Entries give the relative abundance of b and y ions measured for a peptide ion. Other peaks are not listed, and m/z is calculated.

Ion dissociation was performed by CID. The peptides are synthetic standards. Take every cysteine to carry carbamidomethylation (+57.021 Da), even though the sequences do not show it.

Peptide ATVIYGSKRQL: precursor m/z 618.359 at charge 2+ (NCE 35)
m=260.160;h=20 = y2
m=272.160;h=110 = b3
m=344.709;h=30 = y6^2+
m=385.245;h=140 = b4
m=416.262;h=160 = y3
m=426.240;h=290 = y7^2+
m=482.782;h=529 = y8^2+
m=488.782;h=20 = b9^2+
m=532.317;h=490 = y9^2+
m=544.357;h=140 = y4
m=548.308;h=40 = b5
m=552.812;h=70 = b10^2+
m=582.840;h=200 = y10^2+
m=605.329;h=30 = b6
m=631.389;h=120 = y5
m=688.410;h=849 = y6
m=692.361;h=20 = b7
m=820.456;h=20 = b8
m=851.473;h=999 = y7
m=964.557;h=240 = y8
m=976.557;h=110 = b9
m=1063.626;h=40 = y9

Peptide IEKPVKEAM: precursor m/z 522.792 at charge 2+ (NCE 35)
m=221.095;h=30 = y2
m=243.134;h=180 = b2
m=350.138;h=30 = y3
m=371.229;h=40 = b3
m=401.728;h=649 = y7^2+
m=412.747;h=20 = b7^2+
m=448.266;h=220 = b8^2+
m=466.250;h=160 = y8^2+
m=468.282;h=10 = b4
m=478.233;h=70 = y4
m=567.350;h=50 = b5
m=577.301;h=20 = y5
m=674.354;h=999 = y6
m=695.445;h=60 = b6
m=802.449;h=529 = y7
m=824.488;h=50 = b7
m=895.525;h=70 = b8
m=931.492;h=30 = y8

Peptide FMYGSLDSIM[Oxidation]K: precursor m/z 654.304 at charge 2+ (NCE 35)
m=279.116;h=250 = b2
m=294.148;h=40 = y2
m=407.232;h=20 = y3
m=442.180;h=90 = b3
m=494.264;h=130 = y4
m=499.201;h=40 = b4
m=515.250;h=519 = y9^2+
m=586.233;h=50 = b5
m=609.291;h=210 = y5
m=699.317;h=50 = b6
m=722.375;h=160 = y6
m=809.407;h=170 = y7
m=814.344;h=80 = b7
m=866.429;h=500 = y8
m=1014.460;h=20 = b9
m=1029.492;h=999 = y9
m=1160.533;h=20 = y10
m=1161.495;h=60 = b10

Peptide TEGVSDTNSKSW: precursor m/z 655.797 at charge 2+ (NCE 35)
m=205.097;h=100 = y1
m=231.098;h=250 = b2
m=288.119;h=190 = b3
m=292.129;h=310 = y2
m=387.187;h=260 = b4
m=420.224;h=100 = y3
m=462.707;h=20 = y8^2+
m=474.219;h=50 = b5
m=507.256;h=120 = y4
m=510.236;h=30 = b10^2+
m=540.751;h=200 = y10^2+
m=553.752;h=130 = b11^2+
m=589.246;h=70 = b6
m=605.273;h=30 = y11^2+
m=621.299;h=150 = y5
m=690.294;h=40 = b7
m=722.347;h=200 = y6
m=804.337;h=50 = b8
m=837.374;h=170 = y7
m=891.369;h=70 = b9
m=924.406;h=999 = y8
m=1019.464;h=370 = b10
m=1023.474;h=70 = y9
m=1080.496;h=529 = y10
m=1106.496;h=260 = b11

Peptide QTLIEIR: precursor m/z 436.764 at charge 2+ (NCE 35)
m=175.119;h=95 = y1
m=230.114;h=48 = b2
m=288.203;h=333 = y2
m=322.211;h=95 = y5^2+
m=417.246;h=999 = y3
m=530.330;h=238 = y4
m=643.414;h=143 = y5

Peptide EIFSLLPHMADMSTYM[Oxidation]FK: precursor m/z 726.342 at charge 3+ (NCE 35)
m=243.134;h=40 = b2
m=390.202;h=20 = b3
m=396.683;h=20 = y6^2+
m=441.217;h=140 = y3
m=462.204;h=20 = y7^2+
m=477.234;h=20 = b4
m=519.717;h=30 = y8^2+
m=534.781;h=20 = b9^2+
m=555.236;h=100 = y9^2+
m=570.299;h=20 = b10^2+
m=590.318;h=30 = b5
m=604.280;h=110 = y4
m=627.813;h=40 = b11^2+
m=689.285;h=110 = y11^2+
m=693.333;h=50 = b12^2+
m=703.403;h=70 = b6
m=705.328;h=150 = y5
m=737.812;h=769 = y12^2+
m=787.373;h=20 = b14^2+
m=792.360;h=140 = y6
m=794.354;h=999 = y13^2+
m=850.896;h=340 = y14^2+
m=894.412;h=360 = y15^2+
m=923.400;h=40 = y7
m=942.422;h=20 = b16^2+
m=967.946;h=789 = y16^2+
m=1038.427;h=50 = y8
m=1109.464;h=20 = y9
m=1240.505;h=30 = y10

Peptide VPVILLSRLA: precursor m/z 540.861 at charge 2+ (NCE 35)
m=197.128;h=110 = b2
m=203.139;h=60 = y2
m=296.197;h=120 = b3
m=359.240;h=140 = y3
m=393.266;h=10 = y7^2+
m=409.281;h=150 = b4
m=439.795;h=999 = b8^2+
m=442.800;h=60 = y8^2+
m=446.272;h=410 = y4
m=491.326;h=410 = y9^2+
m=496.337;h=420 = b9^2+
m=522.365;h=410 = b5
m=559.356;h=519 = y5
m=635.449;h=160 = b6
m=672.440;h=569 = y6
m=722.481;h=50 = b7
m=785.524;h=380 = y7
m=878.582;h=280 = b8
m=884.593;h=220 = y8
m=981.646;h=50 = y9

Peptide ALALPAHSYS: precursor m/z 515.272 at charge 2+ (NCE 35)
m=185.128;h=150 = b2
m=256.166;h=310 = b3
m=331.151;h=40 = y6^2+
m=356.145;h=20 = y3
m=369.250;h=310 = b4
m=387.693;h=20 = y7^2+
m=423.211;h=110 = y8^2+
m=462.751;h=370 = b9^2+
m=466.302;h=20 = b5
m=479.753;h=30 = y9^2+
m=493.204;h=50 = y4
m=564.241;h=10 = y5
m=661.294;h=999 = y6
m=674.398;h=20 = b7
m=761.430;h=20 = b8
m=774.378;h=220 = y7
m=845.415;h=410 = y8
m=924.494;h=130 = b9

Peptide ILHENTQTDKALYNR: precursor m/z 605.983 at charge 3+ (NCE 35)
m=364.234;h=105 = b3
m=382.724;h=79 = y6^2+
m=452.225;h=105 = y3
m=490.762;h=53 = y8^2+
m=493.277;h=26 = b4
m=565.309;h=131 = y4
m=626.320;h=53 = b11^2+
m=636.346;h=210 = y5
m=662.336;h=184 = y11^2+
m=726.857;h=578 = y12^2+
m=764.441;h=53 = y6
m=795.387;h=999 = y13^2+
m=851.929;h=53 = y14^2+
m=1052.501;h=53 = b9

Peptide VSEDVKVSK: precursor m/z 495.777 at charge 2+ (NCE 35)
m=147.113;h=20 = y1
m=187.108;h=110 = b2
m=234.145;h=80 = y2
m=280.692;h=20 = y5^2+
m=333.213;h=100 = y3
m=338.205;h=20 = y6^2+
m=402.727;h=230 = y7^2+
m=431.177;h=130 = b4
m=446.243;h=999 = y8^2+
m=461.308;h=120 = y4
m=530.246;h=50 = b5
m=560.377;h=180 = y5
m=658.341;h=50 = b6
m=675.404;h=270 = y6
m=757.409;h=80 = b7
m=804.446;h=390 = y7
m=844.441;h=60 = b8
m=891.478;h=230 = y8

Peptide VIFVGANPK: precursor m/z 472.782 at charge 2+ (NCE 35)
m=147.113;h=40 = y1
m=213.160;h=350 = b2
m=244.166;h=70 = y2
m=358.208;h=60 = y3
m=360.228;h=140 = b3
m=366.706;h=140 = y7^2+
m=423.248;h=30 = y8^2+
m=429.246;h=80 = y4
m=459.297;h=210 = b4
m=486.267;h=360 = y5
m=516.318;h=40 = b5
m=585.336;h=190 = y6
m=587.355;h=50 = b6
m=701.398;h=70 = b7
m=732.404;h=999 = y7
m=798.451;h=20 = b8
m=845.488;h=50 = y8

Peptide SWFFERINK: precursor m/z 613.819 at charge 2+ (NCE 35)
m=261.156;h=80 = y2
m=274.119;h=509 = b2
m=374.240;h=30 = y3
m=403.730;h=30 = y6^2+
m=421.187;h=150 = b3
m=477.264;h=619 = y7^2+
m=530.341;h=260 = y4
m=568.255;h=30 = b4
m=570.303;h=120 = y8^2+
m=659.383;h=220 = y5
m=697.298;h=30 = b5
m=806.452;h=679 = y6
m=853.399;h=100 = b6
m=953.520;h=999 = y7
m=966.483;h=230 = b7
m=1080.526;h=240 = b8

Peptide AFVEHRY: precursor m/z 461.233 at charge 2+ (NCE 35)
m=182.081;h=50 = y1
m=219.113;h=569 = b2
m=302.646;h=30 = y4^2+
m=318.181;h=150 = b3
m=338.182;h=180 = y2
m=352.180;h=999 = y5^2+
m=370.696;h=310 = b6^2+
m=425.714;h=470 = y6^2+
m=447.224;h=80 = b4
m=475.241;h=639 = y3
m=584.283;h=70 = b5
m=604.284;h=899 = y4
m=703.352;h=789 = y5
m=740.384;h=30 = b6
m=850.421;h=10 = y6